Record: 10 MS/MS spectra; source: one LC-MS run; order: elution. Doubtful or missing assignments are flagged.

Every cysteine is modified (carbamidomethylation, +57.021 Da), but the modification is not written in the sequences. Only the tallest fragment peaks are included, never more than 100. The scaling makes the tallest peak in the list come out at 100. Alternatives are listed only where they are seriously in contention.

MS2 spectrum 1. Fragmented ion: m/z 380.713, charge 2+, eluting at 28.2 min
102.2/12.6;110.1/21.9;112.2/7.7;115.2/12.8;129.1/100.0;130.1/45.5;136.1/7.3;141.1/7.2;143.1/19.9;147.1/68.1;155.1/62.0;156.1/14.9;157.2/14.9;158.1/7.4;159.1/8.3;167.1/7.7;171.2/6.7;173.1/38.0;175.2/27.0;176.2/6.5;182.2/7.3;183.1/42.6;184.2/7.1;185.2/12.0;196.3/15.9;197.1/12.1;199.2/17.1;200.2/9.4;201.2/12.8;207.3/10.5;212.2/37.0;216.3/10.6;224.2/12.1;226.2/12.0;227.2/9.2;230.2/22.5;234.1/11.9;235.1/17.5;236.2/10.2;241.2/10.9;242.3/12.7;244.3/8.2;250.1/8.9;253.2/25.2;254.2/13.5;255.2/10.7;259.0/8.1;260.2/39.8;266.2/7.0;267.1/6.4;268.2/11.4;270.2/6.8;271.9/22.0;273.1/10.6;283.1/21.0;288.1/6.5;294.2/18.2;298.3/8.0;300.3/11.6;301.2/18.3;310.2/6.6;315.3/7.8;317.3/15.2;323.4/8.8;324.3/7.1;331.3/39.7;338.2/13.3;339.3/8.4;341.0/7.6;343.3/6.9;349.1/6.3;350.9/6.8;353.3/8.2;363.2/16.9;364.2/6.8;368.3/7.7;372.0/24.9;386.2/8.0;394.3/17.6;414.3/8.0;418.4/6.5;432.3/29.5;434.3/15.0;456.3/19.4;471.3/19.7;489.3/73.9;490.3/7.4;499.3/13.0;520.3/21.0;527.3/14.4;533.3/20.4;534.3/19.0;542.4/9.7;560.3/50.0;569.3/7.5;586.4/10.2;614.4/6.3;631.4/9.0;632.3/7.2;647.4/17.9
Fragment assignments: 147.1 = y1 +K; 260.2 = y2 +L; 331.3 = y3 +A; 432.3 = y4 +T; 489.3 = y5 +G; 560.3 = y6 +A; 631.4 = y7 +A; 129.1 = y1-18; 542.4 = y6-18; 183.1 = b2-18; 102.2 = a1; 173.1 = a2; 372.0 = precursor-18(2+); 490.3 = y5 13C
Candidate peptides:
* EAAGTALK [99%]
Elemental formula: C32H57N9O12; Calculated monoisotopic mass: 759.4127 Da; Share of listed intensity explained: 32%; Residues whose order the peaks leave open: none

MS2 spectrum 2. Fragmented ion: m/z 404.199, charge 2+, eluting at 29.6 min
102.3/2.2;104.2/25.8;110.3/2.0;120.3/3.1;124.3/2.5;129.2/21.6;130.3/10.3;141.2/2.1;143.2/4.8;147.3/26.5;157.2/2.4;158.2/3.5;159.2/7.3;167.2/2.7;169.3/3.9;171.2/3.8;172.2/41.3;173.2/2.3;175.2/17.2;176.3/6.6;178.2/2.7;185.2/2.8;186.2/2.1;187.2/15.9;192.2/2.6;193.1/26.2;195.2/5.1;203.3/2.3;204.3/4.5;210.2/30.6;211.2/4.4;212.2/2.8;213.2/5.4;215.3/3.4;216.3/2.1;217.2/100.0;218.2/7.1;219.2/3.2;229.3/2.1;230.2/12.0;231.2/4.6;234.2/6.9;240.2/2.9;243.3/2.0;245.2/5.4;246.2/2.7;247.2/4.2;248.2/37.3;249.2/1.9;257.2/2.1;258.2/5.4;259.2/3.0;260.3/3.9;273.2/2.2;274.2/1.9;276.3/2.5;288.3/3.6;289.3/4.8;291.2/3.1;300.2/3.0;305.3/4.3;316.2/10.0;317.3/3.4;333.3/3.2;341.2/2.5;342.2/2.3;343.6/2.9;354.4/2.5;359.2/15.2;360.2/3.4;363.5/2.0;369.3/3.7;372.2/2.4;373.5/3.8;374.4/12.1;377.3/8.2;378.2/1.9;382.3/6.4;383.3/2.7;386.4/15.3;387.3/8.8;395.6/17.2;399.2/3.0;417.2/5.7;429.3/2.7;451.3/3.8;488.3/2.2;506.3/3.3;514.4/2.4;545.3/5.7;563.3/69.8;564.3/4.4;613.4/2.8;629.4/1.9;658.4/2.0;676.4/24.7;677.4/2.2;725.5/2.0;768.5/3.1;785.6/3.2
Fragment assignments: 147.3 = y1 +K; 248.2 = y2 +T; 377.3 = y3 +E; 506.3 = y4 +E; 563.3 = y5 +G; 676.4 = y6 +I; 245.2 = b2 +MI; 129.2 = y1-18; 230.2 = y2-18; 359.2 = y3-18; 488.3 = y4-18; 658.4 = y6-18; 217.2 = a2; 395.6 = precursor-18(2+); 378.2 = y3 13C; 564.3 = y5 13C; 677.4 = y6 13C
Candidate peptides:
* MIGEETK [98%]
Elemental formula: C33H58N8O13S; Calculated monoisotopic mass: 806.3844 Da; Share of listed intensity explained: 44%; Residues whose order the peaks leave open: none

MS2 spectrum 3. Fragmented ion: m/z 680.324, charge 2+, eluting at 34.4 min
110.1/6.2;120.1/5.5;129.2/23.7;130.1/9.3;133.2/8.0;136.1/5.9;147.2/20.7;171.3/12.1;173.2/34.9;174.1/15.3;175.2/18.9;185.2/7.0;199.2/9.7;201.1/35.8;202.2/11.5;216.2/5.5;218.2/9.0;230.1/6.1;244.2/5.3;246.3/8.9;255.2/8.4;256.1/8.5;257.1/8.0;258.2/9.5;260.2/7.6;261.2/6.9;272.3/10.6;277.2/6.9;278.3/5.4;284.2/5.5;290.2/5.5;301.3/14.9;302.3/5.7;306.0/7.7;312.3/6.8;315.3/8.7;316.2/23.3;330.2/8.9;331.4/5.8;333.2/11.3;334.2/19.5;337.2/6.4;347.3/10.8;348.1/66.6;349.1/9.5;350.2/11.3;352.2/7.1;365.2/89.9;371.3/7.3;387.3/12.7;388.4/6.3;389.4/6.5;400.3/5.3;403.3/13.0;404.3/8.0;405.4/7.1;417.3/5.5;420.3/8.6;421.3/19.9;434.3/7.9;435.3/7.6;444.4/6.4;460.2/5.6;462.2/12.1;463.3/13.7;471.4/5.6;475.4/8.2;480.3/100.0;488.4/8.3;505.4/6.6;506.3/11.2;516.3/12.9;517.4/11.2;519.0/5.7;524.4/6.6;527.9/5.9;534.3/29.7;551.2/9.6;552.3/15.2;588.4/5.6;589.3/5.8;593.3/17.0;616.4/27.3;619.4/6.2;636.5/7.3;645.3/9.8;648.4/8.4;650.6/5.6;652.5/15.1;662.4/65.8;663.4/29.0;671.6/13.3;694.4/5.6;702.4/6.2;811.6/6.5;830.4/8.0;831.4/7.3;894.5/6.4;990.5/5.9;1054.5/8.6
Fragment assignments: no ion series assigned
Candidate peptides: no confident match

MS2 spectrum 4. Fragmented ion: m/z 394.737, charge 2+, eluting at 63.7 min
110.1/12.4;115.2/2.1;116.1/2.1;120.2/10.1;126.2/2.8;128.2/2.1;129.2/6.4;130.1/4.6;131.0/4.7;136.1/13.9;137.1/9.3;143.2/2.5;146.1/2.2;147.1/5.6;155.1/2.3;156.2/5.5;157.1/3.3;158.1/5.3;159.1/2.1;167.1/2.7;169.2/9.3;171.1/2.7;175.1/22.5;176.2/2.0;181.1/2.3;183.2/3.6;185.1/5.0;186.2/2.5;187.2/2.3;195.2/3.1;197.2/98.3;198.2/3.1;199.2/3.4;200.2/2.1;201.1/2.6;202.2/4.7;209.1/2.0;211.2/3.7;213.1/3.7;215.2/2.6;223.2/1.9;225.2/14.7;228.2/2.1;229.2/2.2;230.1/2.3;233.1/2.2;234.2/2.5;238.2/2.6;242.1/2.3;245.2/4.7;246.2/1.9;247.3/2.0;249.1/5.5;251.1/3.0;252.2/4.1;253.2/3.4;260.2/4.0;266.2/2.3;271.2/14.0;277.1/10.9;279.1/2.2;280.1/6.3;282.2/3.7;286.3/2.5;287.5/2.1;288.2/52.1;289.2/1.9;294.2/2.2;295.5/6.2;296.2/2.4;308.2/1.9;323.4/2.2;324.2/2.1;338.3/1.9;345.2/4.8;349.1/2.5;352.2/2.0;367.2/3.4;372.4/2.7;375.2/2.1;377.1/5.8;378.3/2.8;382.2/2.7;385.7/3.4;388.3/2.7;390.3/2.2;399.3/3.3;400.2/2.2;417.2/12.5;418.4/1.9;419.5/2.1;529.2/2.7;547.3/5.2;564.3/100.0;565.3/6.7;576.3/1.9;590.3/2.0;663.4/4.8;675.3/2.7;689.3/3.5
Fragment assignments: no ion series assigned
Candidate peptides: unidentified

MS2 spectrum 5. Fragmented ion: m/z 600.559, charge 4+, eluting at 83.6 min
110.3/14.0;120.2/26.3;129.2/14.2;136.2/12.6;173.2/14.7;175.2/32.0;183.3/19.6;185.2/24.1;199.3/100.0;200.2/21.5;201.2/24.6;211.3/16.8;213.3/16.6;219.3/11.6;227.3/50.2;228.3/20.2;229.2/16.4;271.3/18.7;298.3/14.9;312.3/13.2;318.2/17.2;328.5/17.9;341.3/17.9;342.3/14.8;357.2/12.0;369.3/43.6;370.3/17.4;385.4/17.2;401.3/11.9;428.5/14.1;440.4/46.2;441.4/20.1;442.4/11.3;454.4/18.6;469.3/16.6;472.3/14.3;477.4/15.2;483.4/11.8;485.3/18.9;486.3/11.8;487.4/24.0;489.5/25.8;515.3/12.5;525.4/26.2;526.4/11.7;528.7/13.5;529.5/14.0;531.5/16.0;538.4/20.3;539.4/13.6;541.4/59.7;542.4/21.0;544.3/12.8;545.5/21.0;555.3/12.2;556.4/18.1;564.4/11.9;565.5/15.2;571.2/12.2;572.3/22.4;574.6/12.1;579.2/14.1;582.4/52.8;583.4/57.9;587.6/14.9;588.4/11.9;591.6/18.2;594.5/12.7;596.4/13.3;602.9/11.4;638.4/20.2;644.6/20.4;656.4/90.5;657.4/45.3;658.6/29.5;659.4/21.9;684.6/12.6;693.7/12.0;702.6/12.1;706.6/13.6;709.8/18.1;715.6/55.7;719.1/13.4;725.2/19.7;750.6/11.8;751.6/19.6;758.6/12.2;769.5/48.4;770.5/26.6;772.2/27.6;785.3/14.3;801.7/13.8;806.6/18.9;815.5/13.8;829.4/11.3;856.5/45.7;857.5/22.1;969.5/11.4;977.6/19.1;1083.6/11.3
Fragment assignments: no ion series assigned
Candidate peptides: unidentified

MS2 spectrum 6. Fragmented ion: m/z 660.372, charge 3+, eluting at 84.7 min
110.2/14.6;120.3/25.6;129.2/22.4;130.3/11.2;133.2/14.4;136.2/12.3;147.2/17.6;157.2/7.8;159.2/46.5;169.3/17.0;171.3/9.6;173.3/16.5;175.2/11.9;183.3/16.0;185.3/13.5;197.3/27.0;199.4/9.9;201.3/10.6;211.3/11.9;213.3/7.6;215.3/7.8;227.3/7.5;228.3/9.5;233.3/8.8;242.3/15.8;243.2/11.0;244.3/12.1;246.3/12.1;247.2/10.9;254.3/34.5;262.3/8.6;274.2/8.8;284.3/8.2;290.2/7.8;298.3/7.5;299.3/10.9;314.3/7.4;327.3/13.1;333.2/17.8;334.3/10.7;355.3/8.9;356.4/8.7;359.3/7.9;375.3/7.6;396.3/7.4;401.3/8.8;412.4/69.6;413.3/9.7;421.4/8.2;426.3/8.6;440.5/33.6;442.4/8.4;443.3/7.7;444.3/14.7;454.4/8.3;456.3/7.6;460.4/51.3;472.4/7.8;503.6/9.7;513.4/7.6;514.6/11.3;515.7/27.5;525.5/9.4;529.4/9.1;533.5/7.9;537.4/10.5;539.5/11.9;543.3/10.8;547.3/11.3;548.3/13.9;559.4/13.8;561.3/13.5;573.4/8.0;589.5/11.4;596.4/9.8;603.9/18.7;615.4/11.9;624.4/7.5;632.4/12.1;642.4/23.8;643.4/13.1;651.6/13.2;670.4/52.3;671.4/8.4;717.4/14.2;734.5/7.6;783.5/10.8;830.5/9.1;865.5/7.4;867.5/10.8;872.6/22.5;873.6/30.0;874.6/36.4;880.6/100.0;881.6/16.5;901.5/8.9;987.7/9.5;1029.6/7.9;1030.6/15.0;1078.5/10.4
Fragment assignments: no ion series assigned
Candidate peptides: no reliable match

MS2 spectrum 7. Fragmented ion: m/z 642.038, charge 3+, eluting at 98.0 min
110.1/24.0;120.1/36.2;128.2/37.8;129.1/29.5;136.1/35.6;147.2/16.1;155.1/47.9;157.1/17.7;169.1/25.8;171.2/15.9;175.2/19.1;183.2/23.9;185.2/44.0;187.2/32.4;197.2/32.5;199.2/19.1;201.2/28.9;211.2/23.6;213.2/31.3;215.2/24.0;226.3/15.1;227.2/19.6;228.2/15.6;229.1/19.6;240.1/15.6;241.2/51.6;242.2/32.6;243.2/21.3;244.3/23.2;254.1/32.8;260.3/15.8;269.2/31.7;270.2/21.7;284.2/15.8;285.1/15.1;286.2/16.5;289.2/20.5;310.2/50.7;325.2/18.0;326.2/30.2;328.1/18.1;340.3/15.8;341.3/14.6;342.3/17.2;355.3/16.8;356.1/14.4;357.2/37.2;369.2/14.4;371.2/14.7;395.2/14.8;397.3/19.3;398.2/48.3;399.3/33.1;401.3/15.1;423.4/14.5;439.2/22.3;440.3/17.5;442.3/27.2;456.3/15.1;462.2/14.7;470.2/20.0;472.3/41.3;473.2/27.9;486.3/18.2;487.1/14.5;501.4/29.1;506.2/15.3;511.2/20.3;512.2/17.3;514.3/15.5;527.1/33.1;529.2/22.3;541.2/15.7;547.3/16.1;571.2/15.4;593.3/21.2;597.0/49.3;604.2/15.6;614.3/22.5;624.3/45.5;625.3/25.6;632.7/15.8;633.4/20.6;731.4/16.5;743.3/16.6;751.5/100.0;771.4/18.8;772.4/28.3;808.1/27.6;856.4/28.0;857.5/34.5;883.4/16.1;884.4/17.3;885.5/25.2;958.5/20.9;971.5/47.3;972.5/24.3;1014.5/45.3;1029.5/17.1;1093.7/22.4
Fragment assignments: no ion series assigned
Candidate peptides: unassigned

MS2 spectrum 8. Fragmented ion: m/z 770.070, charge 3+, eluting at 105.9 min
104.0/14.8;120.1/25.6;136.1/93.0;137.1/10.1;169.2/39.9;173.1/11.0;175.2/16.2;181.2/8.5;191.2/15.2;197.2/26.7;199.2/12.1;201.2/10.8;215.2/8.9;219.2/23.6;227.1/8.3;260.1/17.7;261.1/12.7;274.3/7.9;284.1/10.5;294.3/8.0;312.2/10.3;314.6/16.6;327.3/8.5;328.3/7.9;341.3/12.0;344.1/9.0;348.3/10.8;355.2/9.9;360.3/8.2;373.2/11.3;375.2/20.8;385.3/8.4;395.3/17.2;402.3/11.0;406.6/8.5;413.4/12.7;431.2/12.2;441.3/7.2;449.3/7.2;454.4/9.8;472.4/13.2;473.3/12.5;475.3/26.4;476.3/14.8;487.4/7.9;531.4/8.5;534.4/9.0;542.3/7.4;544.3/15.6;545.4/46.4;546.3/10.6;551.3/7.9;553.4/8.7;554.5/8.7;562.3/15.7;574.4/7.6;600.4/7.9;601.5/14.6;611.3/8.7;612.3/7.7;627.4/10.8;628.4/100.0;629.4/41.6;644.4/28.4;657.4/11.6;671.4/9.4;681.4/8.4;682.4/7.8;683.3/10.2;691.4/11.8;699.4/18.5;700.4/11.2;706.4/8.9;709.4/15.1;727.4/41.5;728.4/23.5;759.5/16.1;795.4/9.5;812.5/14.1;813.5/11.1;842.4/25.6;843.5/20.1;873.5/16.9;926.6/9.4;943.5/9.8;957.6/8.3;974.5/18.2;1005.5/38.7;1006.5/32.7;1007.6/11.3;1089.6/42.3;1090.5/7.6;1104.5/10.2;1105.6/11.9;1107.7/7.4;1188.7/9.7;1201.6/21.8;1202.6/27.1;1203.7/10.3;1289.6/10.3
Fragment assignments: no ion series assigned
Candidate peptides: unknown

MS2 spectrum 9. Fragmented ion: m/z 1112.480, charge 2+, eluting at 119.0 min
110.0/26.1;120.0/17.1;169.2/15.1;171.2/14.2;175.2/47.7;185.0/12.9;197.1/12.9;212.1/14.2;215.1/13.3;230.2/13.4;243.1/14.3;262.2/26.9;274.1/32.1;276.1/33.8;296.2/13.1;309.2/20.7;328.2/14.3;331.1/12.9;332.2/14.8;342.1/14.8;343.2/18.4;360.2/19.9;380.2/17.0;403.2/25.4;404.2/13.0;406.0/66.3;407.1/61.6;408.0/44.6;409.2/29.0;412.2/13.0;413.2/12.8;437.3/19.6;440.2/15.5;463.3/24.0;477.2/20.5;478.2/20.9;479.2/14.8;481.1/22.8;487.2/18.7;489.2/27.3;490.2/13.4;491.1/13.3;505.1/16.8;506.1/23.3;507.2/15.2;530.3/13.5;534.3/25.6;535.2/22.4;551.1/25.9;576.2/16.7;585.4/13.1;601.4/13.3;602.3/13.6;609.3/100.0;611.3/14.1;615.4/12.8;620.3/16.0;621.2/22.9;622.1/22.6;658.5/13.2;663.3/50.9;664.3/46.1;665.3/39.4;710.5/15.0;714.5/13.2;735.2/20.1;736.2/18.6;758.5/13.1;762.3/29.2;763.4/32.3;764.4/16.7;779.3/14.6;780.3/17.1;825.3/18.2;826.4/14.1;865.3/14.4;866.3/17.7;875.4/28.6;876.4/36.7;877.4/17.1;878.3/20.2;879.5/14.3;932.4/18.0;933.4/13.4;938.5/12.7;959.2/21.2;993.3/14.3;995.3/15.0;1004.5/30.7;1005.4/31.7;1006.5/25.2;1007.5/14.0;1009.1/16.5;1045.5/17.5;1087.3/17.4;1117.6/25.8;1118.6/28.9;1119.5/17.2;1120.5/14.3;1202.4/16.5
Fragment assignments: no ion series assigned
Candidate peptides: unassigned

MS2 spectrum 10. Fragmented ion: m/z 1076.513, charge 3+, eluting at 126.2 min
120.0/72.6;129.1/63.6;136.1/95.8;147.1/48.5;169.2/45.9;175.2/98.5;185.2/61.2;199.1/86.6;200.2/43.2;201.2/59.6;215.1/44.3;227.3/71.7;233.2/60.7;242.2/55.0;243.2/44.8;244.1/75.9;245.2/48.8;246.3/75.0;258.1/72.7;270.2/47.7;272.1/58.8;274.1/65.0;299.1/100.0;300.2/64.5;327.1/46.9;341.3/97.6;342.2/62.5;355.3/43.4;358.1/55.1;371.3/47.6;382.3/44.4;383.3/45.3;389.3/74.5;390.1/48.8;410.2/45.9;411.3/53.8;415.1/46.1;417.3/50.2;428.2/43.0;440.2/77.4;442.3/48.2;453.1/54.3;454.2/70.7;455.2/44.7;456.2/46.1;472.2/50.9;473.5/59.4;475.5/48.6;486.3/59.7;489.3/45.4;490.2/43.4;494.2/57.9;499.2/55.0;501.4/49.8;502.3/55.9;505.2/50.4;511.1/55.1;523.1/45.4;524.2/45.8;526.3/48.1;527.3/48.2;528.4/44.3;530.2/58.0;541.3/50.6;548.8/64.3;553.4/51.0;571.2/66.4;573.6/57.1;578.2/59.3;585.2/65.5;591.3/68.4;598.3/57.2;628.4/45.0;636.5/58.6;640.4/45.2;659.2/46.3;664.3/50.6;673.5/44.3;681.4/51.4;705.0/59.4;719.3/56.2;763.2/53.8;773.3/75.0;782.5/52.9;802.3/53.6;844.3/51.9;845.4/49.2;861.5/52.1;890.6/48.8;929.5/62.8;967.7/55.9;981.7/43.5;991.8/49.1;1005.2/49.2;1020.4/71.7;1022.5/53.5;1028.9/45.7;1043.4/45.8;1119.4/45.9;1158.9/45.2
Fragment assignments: no ion series assigned
Candidate peptides: no confident match

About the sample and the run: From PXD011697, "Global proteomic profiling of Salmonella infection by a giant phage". Organism of origin: Salmonella phage SPN3US. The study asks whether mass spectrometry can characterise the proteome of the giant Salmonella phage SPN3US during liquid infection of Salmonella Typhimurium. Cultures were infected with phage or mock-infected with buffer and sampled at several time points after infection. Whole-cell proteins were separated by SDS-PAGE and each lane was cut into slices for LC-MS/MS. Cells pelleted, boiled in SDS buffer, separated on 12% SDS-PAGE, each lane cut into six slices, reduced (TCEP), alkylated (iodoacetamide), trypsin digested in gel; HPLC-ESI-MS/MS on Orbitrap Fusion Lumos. Sample conditions: material: cells; medium: M9CA medium with glucose. Enzymatic digestion was performed using trypsin. Acquisition was done on Orbitrap Fusion Lumos. Fragment tolerance: 0.5 m/z.